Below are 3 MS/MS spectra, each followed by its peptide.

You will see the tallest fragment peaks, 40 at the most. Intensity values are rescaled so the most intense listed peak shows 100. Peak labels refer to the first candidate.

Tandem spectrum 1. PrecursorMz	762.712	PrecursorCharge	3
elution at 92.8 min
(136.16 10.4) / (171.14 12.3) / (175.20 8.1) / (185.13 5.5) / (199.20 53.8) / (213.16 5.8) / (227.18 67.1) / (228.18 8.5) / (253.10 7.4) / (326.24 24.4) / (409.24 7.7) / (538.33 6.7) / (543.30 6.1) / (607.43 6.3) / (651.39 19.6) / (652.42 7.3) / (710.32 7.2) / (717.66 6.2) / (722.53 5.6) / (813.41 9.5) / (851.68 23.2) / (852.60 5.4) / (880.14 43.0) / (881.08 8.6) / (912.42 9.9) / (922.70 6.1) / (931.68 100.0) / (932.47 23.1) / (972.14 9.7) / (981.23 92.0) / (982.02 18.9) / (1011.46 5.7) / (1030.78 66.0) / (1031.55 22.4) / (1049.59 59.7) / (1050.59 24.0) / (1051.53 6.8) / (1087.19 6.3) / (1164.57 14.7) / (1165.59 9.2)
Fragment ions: y1 at 175.20, y3 at 409.24, y4 at 538.33, y5 at 651.39, y6 at 722.53, y9 at 1049.59, y10 at 1164.57, y15 2+ at 851.68, y16 2+ at 880.14, y17 2+ at 931.68, y18 2+ at 981.23, y19 2+ at 1030.78, y20 2+ at 1087.19, b2 at 227.18, b3 at 326.24, b4 2+ at 213.16, y18-H2O 2+ at 972.14, a2 at 199.20, Y immonium at 136.16, y5 isotope at 652.42, y9 isotope at 1050.59, y10 isotope at 1165.59
Proposed sequence: LLVVCGPCSIHDPETALEYAR
Match confidence: 0.90

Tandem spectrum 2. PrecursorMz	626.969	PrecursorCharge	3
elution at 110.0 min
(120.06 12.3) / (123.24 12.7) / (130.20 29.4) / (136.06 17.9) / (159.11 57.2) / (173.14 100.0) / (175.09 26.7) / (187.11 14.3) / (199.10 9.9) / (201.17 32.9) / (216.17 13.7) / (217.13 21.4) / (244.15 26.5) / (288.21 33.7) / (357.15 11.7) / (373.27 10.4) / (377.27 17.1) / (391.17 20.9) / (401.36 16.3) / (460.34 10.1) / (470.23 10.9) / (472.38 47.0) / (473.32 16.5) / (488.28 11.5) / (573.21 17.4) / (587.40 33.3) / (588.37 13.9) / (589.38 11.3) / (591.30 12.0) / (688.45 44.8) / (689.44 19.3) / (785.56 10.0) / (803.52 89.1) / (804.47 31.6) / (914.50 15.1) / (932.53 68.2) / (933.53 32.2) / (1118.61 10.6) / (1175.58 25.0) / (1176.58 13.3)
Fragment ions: y1 at 175.09, y2 at 288.21, y3 at 401.36, y4 at 472.38, y5 at 587.40, y6 at 688.45, y7 at 803.52, y8 at 932.53, y9 at 1118.61, y10 at 1175.58, b2 at 201.17, b5 at 488.28, b6 at 591.30, y8-H2O at 914.50, b5-H2O at 470.23, b6-H2O at 573.21, a2 at 173.14, W immonium at 159.11, y4 isotope at 473.32, y6 isotope at 689.44, y7 isotope at 804.47, y8 isotope at 933.53, y10 isotope at 1176.58
Proposed sequence: SITDACIGWEDTDALLR
Match confidence: 0.90

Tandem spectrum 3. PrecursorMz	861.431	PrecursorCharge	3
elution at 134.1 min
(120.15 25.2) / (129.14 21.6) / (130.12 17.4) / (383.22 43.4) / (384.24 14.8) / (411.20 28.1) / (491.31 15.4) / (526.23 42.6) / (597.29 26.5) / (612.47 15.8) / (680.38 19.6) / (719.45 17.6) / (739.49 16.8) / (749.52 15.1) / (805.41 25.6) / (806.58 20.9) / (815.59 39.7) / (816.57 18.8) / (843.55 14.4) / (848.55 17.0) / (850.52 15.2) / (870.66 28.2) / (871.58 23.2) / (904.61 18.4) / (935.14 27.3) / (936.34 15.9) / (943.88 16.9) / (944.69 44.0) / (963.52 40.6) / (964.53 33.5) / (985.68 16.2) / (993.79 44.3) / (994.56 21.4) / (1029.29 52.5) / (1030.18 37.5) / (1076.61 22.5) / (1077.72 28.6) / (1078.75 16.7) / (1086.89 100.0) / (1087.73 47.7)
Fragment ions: y4 at 491.31, y6 at 719.45, y7 at 848.55, y8 at 963.52, y9 at 1076.61, y10 2+ at 612.47, y14 2+ at 815.59, y16 2+ at 943.88, y17 2+ at 993.79, y18 2+ at 1029.29, y19 2+ at 1086.89, b4 at 411.20, b5 at 526.23, b6 at 597.29, b13 2+ at 680.38, y1-H2O at 129.14, y15-H2O 2+ at 870.66, y16-H2O 2+ at 935.14, y19-H2O 2+ at 1077.72, F immonium at 120.15
Proposed sequence: [-17.0265]-QDAIDAVEQHGIVFIDEIDKICK
Match confidence: 0.90

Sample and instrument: The peptides come from proteins digested with trypsin. Fragment spectra were generated by HCD and measured on Orbitrap Fusion. The fragment scans are low resolution (about ±0.5 m/z).